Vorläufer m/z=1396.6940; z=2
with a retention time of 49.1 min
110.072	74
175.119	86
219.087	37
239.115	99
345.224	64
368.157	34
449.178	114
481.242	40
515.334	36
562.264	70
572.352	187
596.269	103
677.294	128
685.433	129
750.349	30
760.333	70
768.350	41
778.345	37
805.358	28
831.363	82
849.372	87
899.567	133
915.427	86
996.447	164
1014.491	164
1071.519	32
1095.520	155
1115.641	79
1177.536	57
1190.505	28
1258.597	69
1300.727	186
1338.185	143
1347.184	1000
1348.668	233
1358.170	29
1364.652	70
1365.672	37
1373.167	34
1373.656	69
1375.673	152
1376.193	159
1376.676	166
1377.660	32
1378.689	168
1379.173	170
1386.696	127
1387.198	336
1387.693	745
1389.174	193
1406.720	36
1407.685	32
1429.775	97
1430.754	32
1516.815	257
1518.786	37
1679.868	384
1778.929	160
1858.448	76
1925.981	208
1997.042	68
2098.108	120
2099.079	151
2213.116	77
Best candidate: (ac)-GHTEIDTAFVYSEGQSETILGGLGLR (very high, 99%)
Molecular formula: C122H190N32O43
Matched intensity: 63%
Cleavages seen: 17 of 25
Source protein: Aldo-keto reductase family 7 member A3 (AKR7A3, O95154)
Protein positions: 39-64
Measured neutral mass: 2791.373 Da
Ions assigned:
110.072	74 immonium H
175.119	86 y1
219.087	37 b2-H2O
239.115	99 int. HT
345.224	64 y3
368.157	34 int. HTE
449.178	114 b4-H2O
481.242	40 int. HTEI
515.334	36 y5
562.264	70 b5-H2O
572.352	187 y6
596.269	103 unknown
677.294	128 b6-H2O
685.433	129 y7
750.349	30 unknown
760.333	70 unknown
768.350	41 unknown
778.345	37 b7-H2O
805.358	28 unknown
831.363	82 unknown
849.372	87 b8-H2O
899.567	133 y9
915.427	86 unknown
996.447	164 b9-H2O
1014.491	164 unknown
1071.519	32 unknown
1095.520	155 b10-H2O
1115.641	79 y11
1177.536	57 unknown
1190.505	28 unknown
1258.597	69 b11-H2O
1300.727	186 y13
1338.185	143 y25-H2O 2+
1347.184	1000 y25 2+
1348.668	233 unknown
1358.170	29 unknown
1364.652	70 unknown
1365.672	37 unknown
1373.167	34 unknown
1373.656	69 unknown
1375.673	152 unknown
1376.193	159 unknown
1376.676	166 unknown
1377.660	32 unknown
1378.689	168 unknown
1379.173	170 unknown
1386.696	127 unknown
1387.198	336 unknown
1387.693	745 p-H2O 2+
1389.174	193 unknown
1406.720	36 unknown
1407.685	32 unknown
1429.775	97 y14
1430.754	32 unknown
1516.815	257 y15
1518.786	37 unknown
1679.868	384 y16
1778.929	160 y17
1858.448	76 unknown
1925.981	208 y18
1997.042	68 y19
2098.108	120 y20
2099.079	151 unknown
2213.116	77 y21

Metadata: organism=Homo sapiens. Cleavage enzyme: trypsin. Which fragmentation method? HCD.